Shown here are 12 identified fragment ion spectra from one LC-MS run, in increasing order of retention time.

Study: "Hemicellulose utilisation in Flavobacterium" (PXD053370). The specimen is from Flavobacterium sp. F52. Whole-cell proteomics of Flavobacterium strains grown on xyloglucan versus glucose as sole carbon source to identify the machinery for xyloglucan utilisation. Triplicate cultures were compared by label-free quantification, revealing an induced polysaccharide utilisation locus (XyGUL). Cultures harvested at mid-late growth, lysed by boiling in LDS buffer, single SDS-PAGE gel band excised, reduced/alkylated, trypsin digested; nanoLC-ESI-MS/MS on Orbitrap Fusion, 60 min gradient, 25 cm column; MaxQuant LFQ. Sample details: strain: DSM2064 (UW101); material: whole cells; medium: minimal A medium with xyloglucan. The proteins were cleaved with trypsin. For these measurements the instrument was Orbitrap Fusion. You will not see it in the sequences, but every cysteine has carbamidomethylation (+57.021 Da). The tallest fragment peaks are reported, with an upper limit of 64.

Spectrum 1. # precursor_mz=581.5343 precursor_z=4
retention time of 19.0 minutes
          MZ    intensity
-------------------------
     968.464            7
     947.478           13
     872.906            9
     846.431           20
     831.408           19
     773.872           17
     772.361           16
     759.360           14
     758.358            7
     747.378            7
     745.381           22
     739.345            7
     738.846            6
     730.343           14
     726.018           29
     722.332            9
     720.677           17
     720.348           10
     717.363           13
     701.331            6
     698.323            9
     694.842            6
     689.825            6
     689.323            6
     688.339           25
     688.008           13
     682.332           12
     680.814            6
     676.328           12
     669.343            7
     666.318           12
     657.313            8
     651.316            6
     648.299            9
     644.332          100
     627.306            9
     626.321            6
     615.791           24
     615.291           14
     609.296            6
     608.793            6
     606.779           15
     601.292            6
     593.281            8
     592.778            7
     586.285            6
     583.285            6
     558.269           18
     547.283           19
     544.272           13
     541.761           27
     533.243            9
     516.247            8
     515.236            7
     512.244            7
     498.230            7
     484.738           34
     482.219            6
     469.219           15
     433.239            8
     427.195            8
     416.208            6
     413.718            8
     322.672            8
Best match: FNGGRPSVYHNFTTTPNNTAK
Confidence: 99%
Alternative assignments: none
Chemical formula: C102H151N31O32
Error: -2.6 ppm
Explained intensity: 45%
Precursor neutral mass: 2322.108 Da
Fragment ions:
322.672 y6²⁺
416.208 y4-NH3
433.239 y4
498.230 internal PNNTA
515.236 b5-NH3
547.283 y5
558.269 b10²⁺
606.779 b11-NH3²⁺
615.291 b11²⁺
626.321 y6-H2O
627.306 y6-NH3
644.332 y6
688.008 y19³⁺
688.339 y19³⁺ iso1
698.323 b7-H2O
726.018 y20³⁺
730.343 b13-H2O²⁺
739.345 b13²⁺
745.381 y7
846.431 y8
947.478 y9

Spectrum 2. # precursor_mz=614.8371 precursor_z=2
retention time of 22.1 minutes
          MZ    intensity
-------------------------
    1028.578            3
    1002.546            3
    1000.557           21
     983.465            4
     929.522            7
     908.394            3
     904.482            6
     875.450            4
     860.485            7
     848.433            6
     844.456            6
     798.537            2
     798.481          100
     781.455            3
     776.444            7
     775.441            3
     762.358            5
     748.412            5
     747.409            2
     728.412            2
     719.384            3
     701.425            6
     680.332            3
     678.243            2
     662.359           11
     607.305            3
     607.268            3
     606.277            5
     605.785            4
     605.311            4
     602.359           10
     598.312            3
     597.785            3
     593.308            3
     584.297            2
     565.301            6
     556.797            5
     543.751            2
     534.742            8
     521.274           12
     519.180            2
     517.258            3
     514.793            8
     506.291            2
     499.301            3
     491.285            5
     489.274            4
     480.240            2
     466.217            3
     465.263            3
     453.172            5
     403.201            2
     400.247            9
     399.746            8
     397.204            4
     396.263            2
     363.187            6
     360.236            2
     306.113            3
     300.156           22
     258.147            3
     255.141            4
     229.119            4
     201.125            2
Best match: VEAMPVLEGKR
Confidence: 99%
Alternative assignments: none
Chemical formula: C53H93N15O16S
Error: -4.0 ppm
Explained intensity: 50%
Precursor neutral mass: 1227.660 Da
Fragment ions:
201.125 a2
229.119 b2
300.156 b3
360.236 y3
399.746 y7²⁺
465.263 y8²⁺
489.274 y4
556.797 y10-NH3²⁺
565.301 y10²⁺
602.359 y5
701.425 y6
781.455 y7-NH3
798.481 y7
929.522 y8
1000.557 y9

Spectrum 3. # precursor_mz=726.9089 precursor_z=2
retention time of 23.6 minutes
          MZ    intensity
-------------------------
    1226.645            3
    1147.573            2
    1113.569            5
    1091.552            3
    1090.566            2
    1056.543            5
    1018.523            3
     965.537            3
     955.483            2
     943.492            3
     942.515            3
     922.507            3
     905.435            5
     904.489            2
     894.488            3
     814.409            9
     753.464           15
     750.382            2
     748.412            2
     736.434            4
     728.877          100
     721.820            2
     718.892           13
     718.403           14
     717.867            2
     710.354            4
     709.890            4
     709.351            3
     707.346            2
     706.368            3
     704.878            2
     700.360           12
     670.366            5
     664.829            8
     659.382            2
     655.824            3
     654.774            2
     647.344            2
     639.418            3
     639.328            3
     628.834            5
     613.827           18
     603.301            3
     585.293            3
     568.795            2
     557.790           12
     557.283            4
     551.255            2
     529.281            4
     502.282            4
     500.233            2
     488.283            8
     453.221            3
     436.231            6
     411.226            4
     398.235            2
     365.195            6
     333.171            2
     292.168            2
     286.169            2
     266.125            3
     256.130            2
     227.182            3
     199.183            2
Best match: LLIGNKNPDLAER
Confidence: 99%
Alternative assignments: none
Chemical formula: C63H109N19O20
Error: -4.4 ppm
Explained intensity: 32%
Precursor neutral mass: 1451.803 Da
Fragment ions:
199.183 a2
488.283 y4
557.283 y10²⁺
585.293 y5-H2O
603.301 y5
613.827 y11²⁺
639.418 b6
670.366 y12²⁺
700.360 y6
718.403 precursor-NH3²⁺
736.434 b7-NH3
753.464 b7
814.409 y7
942.515 y8
965.537 b9
1056.543 y9
1113.569 y10
1226.645 y11

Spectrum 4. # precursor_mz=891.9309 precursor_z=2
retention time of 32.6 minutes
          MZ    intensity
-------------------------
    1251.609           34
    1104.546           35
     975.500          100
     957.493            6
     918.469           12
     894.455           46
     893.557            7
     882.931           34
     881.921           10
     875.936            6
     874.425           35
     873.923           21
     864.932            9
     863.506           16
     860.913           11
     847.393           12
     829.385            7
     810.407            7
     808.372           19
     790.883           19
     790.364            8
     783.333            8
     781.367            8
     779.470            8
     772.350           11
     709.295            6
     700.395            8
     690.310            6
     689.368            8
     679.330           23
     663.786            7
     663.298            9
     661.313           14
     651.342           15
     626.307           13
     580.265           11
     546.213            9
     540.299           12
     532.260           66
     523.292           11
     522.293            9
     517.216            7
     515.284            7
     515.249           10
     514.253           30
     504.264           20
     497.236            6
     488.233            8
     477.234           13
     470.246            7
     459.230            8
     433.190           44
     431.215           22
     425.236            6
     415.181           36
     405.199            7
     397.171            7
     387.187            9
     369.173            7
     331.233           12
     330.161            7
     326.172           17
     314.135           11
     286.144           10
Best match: TTTEVFEGTEEEVLAK
Confidence: 90%
Alternative assignments: none
Chemical formula: C77H123N17O31
Error: -5.5 ppm
Explained intensity: 55%
Precursor neutral mass: 1781.847 Da
Fragment ions:
331.233 y3
405.199 a4
415.181 b4-H2O
431.215 internal TTEV
433.190 b4
477.234 internal TEVF
504.264 a5
514.253 b5-H2O
532.260 b5
626.307 y11²⁺
661.313 b6-H2O
679.330 b6
790.364 b7-H2O
790.883 y14²⁺
808.372 b7
882.931 precursor-H2O²⁺
918.469 y8
957.493 y9-H2O
975.500 y9
1104.546 y10
1251.609 y11

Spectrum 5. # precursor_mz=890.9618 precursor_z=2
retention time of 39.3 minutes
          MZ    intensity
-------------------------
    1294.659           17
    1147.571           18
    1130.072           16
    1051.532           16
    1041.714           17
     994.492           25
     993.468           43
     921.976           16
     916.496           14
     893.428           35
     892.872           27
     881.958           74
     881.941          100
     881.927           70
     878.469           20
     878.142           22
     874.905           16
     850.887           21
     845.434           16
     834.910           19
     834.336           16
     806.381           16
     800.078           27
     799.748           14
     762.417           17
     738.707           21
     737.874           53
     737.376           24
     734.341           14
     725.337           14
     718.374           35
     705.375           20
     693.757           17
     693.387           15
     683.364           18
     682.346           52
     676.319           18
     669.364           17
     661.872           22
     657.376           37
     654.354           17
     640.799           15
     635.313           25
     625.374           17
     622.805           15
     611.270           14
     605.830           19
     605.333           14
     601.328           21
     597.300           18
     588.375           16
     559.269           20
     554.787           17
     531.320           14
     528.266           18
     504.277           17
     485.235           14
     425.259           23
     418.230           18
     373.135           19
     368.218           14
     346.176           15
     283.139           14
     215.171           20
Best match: RIAFQDFDLSGIAAEK
Confidence: 90%
Alternative assignments: none
Chemical formula: C80H125N21O25
Error: -3.6 ppm
Explained intensity: 17%
Precursor neutral mass: 1779.909 Da
Fragment ions:
418.230 y4
531.320 y5
597.300 b10²⁺
682.346 b12²⁺
878.469 b7
881.958 precursor-H2O²⁺
993.468 b8
1147.571 y11-H2O

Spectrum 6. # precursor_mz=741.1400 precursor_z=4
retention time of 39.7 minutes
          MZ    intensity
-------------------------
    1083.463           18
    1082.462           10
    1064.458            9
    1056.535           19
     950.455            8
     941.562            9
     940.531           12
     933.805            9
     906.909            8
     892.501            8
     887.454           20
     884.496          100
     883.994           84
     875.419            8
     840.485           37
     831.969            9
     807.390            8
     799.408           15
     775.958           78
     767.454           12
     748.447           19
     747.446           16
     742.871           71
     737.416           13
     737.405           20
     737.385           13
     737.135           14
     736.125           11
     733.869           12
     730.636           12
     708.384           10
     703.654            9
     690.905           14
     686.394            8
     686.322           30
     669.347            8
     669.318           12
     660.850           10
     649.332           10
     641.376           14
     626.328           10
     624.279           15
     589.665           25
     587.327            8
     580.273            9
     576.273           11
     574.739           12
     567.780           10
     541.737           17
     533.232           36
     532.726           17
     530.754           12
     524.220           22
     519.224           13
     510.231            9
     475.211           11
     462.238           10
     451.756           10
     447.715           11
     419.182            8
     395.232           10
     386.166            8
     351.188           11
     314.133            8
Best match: TGFSHFFNGSISEGLVNHAVRPVITFK
Confidence: 90%
Alternative assignments: none
Chemical formula: C137H205N37O37
Error: +0.4 ppm
Explained intensity: 41%
Precursor neutral mass: 2960.531 Da
Fragment ions:
395.232 y3
532.726 b10-H2O²⁺
541.737 b10²⁺
589.665 y16³⁺
641.376 y11²⁺
690.905 y12²⁺
747.446 y13²⁺
767.454 y14-NH3²⁺
775.958 y14²⁺
831.969 y15-NH3²⁺
840.485 y15²⁺
883.994 y16²⁺
884.496 y16²⁺ iso1
940.531 y17²⁺
1064.458 b10-H2O
1082.462 b10

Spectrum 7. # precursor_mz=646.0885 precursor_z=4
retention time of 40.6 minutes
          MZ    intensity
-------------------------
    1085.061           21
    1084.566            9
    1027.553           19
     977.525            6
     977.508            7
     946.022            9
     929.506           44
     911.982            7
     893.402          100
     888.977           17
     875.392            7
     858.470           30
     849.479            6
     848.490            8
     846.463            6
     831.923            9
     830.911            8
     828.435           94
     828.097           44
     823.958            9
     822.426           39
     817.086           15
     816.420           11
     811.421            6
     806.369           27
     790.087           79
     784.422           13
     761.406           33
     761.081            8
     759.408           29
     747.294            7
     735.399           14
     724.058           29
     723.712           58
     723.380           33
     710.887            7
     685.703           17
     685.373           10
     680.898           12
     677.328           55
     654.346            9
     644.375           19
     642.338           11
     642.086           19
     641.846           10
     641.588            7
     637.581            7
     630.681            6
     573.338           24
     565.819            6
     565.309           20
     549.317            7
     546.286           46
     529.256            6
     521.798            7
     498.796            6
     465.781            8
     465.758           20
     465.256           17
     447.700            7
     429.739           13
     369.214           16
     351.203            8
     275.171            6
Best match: VNSIDYLMKPIDKSELEFALQK
Confidence: 90%
Alternative assignments: none
Chemical formula: C117H189N27O36S
Error: -10.1 ppm
Explained intensity: 38%
Precursor neutral mass: 2580.325 Da
Fragment ions:
275.171 y2
529.256 b5
549.317 y14³⁺
630.681 y16³⁺
641.588 precursor-H2O⁴⁺
641.846 precursor-NH3⁴⁺
654.346 y11²⁺
710.887 y12²⁺
723.380 y18³⁺
723.712 y18³⁺ iso1
735.399 y6
759.408 b13²⁺
761.081 y19³⁺
790.087 y20³⁺
828.097 y21³⁺
828.435 y21³⁺ iso1
848.490 y7
888.977 y15²⁺
977.525 y8
1084.566 y18²⁺
1085.061 y18²⁺ iso1
Further peaks fit a co-eluting peptide: KFPSIAVDAISEMGDNLK, 3+, precursor 645.66. Ions: y5 546.286, b5 573.338, b6 644.375, y6 677.328, y7 806.369, b8 858.470, y8 893.402, b9 929.506

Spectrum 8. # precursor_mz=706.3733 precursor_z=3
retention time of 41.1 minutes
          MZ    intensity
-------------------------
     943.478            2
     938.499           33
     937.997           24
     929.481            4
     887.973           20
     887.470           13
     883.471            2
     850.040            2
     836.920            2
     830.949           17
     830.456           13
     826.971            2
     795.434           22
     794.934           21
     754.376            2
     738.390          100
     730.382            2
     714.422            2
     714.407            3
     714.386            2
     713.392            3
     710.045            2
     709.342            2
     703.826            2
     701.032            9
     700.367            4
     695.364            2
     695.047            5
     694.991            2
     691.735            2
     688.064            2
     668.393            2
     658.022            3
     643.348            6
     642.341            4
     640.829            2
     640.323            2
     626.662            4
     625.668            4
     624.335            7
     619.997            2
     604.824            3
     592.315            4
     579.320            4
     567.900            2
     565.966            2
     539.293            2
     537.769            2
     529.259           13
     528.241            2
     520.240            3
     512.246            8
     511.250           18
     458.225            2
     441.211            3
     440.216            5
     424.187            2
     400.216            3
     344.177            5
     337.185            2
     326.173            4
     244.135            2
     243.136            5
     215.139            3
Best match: EITNALPVAMLRPFSSAGSR
Confidence: 90%
Alternative assignments: none
Chemical formula: C92H153N27O28S
Error: -5.6 ppm
Explained intensity: 75%
Precursor neutral mass: 2116.098 Da
Fragment ions:
215.139 a2
243.136 b2
326.173 b3-H2O
344.177 b3
400.216 internal ITNA
440.216 b4-H2O
458.225 b4
511.250 b5-H2O
529.259 b5
539.293 y10²⁺
604.824 y11²⁺
624.335 b6-H2O
625.668 y18³⁺
640.323 y12²⁺
640.829 y12²⁺ iso1
642.341 b6
668.393 internal PVAMLR
700.367 precursor-H2O³⁺
738.390 y14²⁺
794.934 y15²⁺
795.434 y15²⁺ iso1
830.456 y16²⁺
887.470 y17²⁺
887.973 y17²⁺ iso1
929.481 y18-NH3²⁺
937.997 y18²⁺
938.499 y18²⁺ iso1

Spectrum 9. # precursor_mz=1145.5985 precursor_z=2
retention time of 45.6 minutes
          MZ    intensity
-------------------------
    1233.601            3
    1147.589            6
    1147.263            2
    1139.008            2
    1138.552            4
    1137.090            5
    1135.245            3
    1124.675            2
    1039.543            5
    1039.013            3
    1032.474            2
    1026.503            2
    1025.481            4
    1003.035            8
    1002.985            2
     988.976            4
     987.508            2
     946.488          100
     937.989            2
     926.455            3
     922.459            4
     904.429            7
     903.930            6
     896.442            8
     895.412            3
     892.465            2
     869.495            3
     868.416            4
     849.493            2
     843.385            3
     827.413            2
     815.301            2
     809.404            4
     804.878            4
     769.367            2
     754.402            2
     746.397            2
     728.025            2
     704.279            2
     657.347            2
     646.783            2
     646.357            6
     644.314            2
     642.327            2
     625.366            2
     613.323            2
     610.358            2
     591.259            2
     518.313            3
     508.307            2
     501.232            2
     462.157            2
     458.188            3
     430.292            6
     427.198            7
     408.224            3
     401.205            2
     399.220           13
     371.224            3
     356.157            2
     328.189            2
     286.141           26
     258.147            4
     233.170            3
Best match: DGLIPSGGGATLILESYESAIAR
Confidence: 90%
Alternative assignments: none
Chemical formula: C100H164N26O35
Error: -1.2 ppm
Explained intensity: 59%
Precursor neutral mass: 2289.182 Da
Fragment ions:
258.147 a3
286.141 b3
356.157 internal PSGGG
371.224 a4
399.220 b4
401.205 internal ESAI
646.357 y6
809.404 y7
896.442 y8
926.455 b11
937.989 y19-NH3²⁺
946.488 y19²⁺
1003.035 y20²⁺
1025.481 y9
1039.543 b12
1137.090 precursor-NH3²⁺
1138.552 y10

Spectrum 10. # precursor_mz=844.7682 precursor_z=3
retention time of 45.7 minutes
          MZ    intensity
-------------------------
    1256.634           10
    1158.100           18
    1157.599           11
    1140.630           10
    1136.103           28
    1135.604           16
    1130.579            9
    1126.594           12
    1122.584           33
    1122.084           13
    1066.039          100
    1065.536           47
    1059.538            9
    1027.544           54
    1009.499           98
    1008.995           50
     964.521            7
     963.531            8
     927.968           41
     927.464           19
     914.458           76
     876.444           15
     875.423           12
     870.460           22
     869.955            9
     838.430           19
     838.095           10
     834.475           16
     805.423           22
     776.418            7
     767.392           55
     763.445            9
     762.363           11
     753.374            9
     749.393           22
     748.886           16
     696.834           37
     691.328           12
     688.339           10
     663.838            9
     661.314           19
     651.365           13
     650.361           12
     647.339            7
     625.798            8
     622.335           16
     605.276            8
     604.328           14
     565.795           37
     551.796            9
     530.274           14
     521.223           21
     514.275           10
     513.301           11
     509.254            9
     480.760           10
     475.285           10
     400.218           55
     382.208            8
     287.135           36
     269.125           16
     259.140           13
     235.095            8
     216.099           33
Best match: MMPYSDKGNLIAAILFYENTLK
Confidence: 90%
Alternative assignments: none
Chemical formula: C116H182N26O33S2
Error: +0.9 ppm
Explained intensity: 26%
Precursor neutral mass: 2531.283 Da
Fragment ions:
235.095 a2
475.285 y4
514.275 y8²⁺
604.328 y5
625.798 b11²⁺
661.314 b12²⁺
696.834 b13²⁺
753.374 b14²⁺
767.392 y6
914.458 y7
1027.544 y8
1126.594 y20-H2O²⁺
1135.604 y20²⁺
1136.103 y20²⁺ iso1
1140.630 y9
Further peaks fit a co-eluting peptide: NTAILYDELGLAEYEAIEAFKR, 3+, precursor 843.76. Ions: b2 216.099, b3 287.135, b4 400.218, b5 513.301, y5 650.361, y6 763.445, y7 834.475

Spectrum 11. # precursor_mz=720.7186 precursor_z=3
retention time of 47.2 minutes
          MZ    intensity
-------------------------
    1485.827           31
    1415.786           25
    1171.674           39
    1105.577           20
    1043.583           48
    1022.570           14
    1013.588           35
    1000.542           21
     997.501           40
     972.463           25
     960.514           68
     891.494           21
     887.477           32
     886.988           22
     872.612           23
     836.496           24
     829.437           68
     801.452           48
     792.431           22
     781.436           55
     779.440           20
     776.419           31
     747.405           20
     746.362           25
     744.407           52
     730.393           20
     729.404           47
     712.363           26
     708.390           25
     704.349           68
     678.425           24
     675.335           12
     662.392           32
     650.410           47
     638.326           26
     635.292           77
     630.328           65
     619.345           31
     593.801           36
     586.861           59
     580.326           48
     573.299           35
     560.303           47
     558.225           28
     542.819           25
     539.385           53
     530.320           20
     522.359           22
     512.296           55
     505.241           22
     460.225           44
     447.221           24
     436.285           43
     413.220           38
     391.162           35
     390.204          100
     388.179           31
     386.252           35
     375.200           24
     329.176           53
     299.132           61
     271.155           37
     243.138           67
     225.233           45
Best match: LEFLGDAMLSAVIAAHLFNK
Confidence: 90%
Alternative assignments: none
Chemical formula: C100H158N24O27S
Error: -5.1 ppm
Explained intensity: 17%
Precursor neutral mass: 2159.134 Da
Fragment ions:
243.138 b2
390.204 b3
560.303 b5
675.335 b6
729.404 y6
746.362 b7
792.431 y15-NH3²⁺
829.437 y16²⁺
1485.827 y14

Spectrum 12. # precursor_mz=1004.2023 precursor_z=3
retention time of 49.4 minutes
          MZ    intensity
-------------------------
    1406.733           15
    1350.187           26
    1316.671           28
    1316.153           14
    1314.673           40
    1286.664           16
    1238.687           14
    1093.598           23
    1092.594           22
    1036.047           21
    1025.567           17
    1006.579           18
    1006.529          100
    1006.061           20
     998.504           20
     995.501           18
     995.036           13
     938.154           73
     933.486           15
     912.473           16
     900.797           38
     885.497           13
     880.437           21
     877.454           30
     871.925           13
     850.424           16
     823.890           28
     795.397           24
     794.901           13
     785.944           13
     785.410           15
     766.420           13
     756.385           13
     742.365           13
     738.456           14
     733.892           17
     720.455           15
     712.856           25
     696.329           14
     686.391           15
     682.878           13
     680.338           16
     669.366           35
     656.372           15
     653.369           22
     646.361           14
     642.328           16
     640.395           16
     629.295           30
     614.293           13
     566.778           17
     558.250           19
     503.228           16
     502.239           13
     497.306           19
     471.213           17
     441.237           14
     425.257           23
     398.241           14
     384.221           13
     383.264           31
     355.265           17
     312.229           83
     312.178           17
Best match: VVIAGGGDSALDWSIFLANVASEVTLIHR
Confidence: 99%
Alternative assignments: none
Chemical formula: C136H216N36O41
Error: -2.4 ppm
Explained intensity: 35%
Precursor neutral mass: 3009.585 Da
Fragment ions:
312.178 y2
312.229 b3
383.264 b4
398.241 internal LANV
425.257 y3
497.306 b6
646.361 y12-H2O²⁺
720.455 y6-H2O
738.456 y6
756.385 b9
885.497 y16²⁺
938.154 y27³⁺
1025.567 y9
1036.047 y18²⁺
1092.594 y19²⁺
1238.687 y11
1314.673 y25²⁺
1350.187 y26²⁺
1406.733 y27²⁺